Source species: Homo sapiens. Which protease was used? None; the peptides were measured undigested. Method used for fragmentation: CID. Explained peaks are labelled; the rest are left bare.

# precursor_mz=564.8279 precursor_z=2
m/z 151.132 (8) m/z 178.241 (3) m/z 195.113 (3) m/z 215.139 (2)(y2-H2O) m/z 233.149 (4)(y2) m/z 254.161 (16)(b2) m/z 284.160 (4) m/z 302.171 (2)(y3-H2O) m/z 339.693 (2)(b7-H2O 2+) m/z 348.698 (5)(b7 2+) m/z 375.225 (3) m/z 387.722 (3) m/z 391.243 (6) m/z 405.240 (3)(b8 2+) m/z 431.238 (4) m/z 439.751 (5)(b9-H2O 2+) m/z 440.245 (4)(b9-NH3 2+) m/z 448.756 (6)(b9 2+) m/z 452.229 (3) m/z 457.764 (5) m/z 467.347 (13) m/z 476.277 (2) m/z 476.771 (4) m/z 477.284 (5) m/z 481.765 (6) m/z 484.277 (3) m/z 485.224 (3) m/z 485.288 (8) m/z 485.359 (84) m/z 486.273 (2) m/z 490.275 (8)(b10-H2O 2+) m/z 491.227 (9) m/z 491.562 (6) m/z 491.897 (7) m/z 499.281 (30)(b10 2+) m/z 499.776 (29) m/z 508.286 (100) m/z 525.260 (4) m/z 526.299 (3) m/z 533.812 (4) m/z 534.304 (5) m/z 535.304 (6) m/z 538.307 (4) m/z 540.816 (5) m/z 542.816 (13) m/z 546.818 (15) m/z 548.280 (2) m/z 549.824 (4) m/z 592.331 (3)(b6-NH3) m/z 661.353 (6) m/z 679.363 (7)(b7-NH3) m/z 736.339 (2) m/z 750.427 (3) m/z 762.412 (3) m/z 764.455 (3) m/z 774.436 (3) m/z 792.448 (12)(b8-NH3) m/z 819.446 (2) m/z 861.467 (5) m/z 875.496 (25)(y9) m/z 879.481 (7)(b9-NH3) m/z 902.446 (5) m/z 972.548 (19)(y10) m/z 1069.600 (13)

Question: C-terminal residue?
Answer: The residue is leucine or isoleucine (L/I).

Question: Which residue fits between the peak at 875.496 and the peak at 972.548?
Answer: The interval measures 97.052 and matches proline (P), residue mass 97.053.

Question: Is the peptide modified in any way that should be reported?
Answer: The answer is no.

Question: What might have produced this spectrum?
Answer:
1) RPRAGASISTL (0.99)

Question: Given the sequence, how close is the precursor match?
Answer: Theory gives m/z 564.8278; the error is then +0.1 ppm.

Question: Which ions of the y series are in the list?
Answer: y2, y9 and y10.

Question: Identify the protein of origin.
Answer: Dynactin subunit 4 (DCTN4, Q9UJW0), residues 190 to 200.